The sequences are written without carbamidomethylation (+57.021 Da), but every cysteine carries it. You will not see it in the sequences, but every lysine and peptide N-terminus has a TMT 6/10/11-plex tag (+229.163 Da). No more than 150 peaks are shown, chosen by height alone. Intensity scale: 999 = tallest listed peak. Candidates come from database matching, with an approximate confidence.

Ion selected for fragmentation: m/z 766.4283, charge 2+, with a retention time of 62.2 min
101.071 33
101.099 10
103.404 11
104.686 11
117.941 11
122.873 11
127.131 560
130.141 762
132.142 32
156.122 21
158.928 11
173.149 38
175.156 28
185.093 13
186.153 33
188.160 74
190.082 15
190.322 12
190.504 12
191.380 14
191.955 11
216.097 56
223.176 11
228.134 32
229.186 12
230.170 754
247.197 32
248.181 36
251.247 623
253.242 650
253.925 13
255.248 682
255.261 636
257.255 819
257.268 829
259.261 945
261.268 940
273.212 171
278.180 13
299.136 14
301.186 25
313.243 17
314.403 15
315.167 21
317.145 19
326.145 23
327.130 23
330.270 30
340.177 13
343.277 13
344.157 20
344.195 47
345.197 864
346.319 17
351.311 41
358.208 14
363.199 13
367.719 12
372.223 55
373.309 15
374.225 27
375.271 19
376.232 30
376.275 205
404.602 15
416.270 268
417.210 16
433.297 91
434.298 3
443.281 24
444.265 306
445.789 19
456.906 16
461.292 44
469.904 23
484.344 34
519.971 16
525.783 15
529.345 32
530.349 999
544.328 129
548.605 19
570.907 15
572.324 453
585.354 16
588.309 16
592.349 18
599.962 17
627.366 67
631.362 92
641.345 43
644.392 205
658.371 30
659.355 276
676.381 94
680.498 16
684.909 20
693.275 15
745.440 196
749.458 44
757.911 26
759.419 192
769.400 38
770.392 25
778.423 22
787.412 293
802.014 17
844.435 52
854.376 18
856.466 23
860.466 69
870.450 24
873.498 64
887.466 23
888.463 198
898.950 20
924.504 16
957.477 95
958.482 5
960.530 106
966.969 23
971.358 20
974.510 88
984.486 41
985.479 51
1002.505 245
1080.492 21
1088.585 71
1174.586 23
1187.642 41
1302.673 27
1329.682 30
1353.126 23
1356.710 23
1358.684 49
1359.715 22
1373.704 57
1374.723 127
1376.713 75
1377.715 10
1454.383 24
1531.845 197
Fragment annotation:
- Imm-Q, 101.071
- reporter ion, 127.131
- reporter ion, 130.141
- tag ion, 230.170
- internal SQT-18, 299.136
- internal VQS, 315.167
- internal SQT, 317.145
- internal QSQ-18, 326.145
- internal QSQ, 344.157
- b1, 345.197
- y1, 376.275
- a2, 416.270
- y2, 433.297
- y2 iso1, 434.298
- b2, 444.265
- y3, 530.349
- a3, 544.328
- b3, 572.324
- y4-17, 627.366
- a4, 631.362
- b4-18, 641.345
- y4, 644.392
- b4, 659.355
- y5, 745.440
- prec-17(2+), 757.911
- a5, 759.419
- b5-18, 769.400
- b5-17, 770.392
- b5, 787.412
- y6-17, 856.466
- a6, 860.466
- b6-18, 870.450
- y6, 873.498
- b6, 888.463
- y7, 960.530
- a7, 974.510
- b7-18, 984.486
- b7-17, 985.479
- b7, 1002.505
- y8, 1088.585
- prec, 1531.845
Suggested sequence: DVQSQTNPGK
Certainty: 99%
Modifications: only the fixed ones
Formula: C59[13C]8H112N16[15N]2O22
Monoisotopic mass: 1530.8408 Da
Mass error: +0.8 ppm
Intensity explained: 48%
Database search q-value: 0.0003
Organism: Mytilus galloprovincialis
Precursor neutral mass: 1530.842 Da

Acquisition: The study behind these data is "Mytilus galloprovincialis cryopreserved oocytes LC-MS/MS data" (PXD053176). The biological material was derived from Mytilus galloprovincialis. The sample: material: oocytes; multiplexed conditions: seawater control, DMSO 1.5 M, ethylene glycol 1.5 M, each cryoprotectant with flash freezing or monitored slow freezing; fraction: 3. The protein sample was treated with trypsin for digestion. MS used: LTQ Orbitrap Elite.